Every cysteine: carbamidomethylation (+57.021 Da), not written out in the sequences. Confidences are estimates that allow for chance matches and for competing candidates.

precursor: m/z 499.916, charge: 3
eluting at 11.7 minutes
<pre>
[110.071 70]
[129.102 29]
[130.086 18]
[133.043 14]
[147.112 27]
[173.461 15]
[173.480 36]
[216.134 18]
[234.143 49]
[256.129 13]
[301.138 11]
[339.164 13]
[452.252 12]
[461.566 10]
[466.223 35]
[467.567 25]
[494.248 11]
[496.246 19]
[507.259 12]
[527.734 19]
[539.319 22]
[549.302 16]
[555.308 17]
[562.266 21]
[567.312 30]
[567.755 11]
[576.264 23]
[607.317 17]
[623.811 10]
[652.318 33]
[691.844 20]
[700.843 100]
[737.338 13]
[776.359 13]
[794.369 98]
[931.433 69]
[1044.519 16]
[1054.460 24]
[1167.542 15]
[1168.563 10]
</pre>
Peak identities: y13++ = 700.843, y7 = 794.369, imm(H) = 110.071, y8 = 931.433, y2 = 234.143, y8++ = 466.223, y12++ = 652.318, b6 = 567.312, y1-H2O = 129.102, y1 = 147.112, y13+++ = 467.567, b11++ = 576.264, a6 = 539.319, y13-H2O++ = 691.844, b10++ = 496.246, y2-H2O = 216.134, y1-NH3 = 130.086, int(PGTTLH) = 607.317, b6-H2O = 549.302, y9 = 1044.519, imm(C(cam)) = 133.043, int(PGT) = 256.129, y6 = 737.338, y7-H2O = 776.359, y4 = 507.259, p-NH3+++ = 494.248, y11++ = 623.811
Rank 1: PPGTTLHGTECISK (almost certain)
PTMs: only the fixed ones
Theoretical neutral mass: 1496.7293 Da
Backbone bonds with an ion: 11 of 13
Precursor neutral mass: 1496.726 Da

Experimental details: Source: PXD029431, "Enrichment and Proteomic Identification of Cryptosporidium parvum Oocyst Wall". The origin of the sample is Cryptosporidium parvum. Experimental condition: strain: IId (subtype A19G1); material: oocyst wall (after excystation); extract: SDS/urea lysate, tryptic peptides. Digestion was done with trypsin. Mass spectrometer: Orbitrap Fusion. Fragmentation method: HCD.